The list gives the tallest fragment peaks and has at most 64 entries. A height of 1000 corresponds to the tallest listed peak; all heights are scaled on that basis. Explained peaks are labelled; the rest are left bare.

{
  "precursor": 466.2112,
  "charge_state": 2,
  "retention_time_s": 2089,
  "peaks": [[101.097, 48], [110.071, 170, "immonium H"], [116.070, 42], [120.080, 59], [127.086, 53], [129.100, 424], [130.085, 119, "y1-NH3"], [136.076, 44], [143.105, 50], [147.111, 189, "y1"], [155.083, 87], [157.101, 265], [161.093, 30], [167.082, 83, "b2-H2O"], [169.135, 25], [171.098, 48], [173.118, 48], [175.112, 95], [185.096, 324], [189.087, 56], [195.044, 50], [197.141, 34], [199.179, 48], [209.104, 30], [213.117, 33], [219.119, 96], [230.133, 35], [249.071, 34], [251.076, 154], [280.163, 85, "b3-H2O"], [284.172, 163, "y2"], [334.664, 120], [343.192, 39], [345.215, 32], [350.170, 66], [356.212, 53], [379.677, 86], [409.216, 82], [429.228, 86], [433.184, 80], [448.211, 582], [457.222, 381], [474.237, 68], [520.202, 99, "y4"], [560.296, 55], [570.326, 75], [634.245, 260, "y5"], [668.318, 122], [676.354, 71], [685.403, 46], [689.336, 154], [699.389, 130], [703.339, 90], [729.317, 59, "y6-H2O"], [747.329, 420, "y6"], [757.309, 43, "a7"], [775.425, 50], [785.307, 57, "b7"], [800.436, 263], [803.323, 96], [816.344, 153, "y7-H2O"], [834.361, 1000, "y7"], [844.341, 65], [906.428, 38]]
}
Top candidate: PSLNSC(mmts)HK (confidence 0.99)
Modifications: methylthio (MMTS) blocking on C6; Chemical formula: C37H62N12O12S2; Theoretical neutral mass: 930.4052 Da; Precursor error: +2.9 ppm; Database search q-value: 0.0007; Neutral mass: 930.408 Da; Order not fixed by the main ion series: S5-C6

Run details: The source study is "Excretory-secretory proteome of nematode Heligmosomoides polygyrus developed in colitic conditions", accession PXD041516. The sample was taken from Heligmosomoides polygyrus bakeri. Sample details: material: excretory-secretory products; time: L4 stage (6 days post infection). Proteolysis: trypsin. The instrument was LTQ Orbitrap Elite.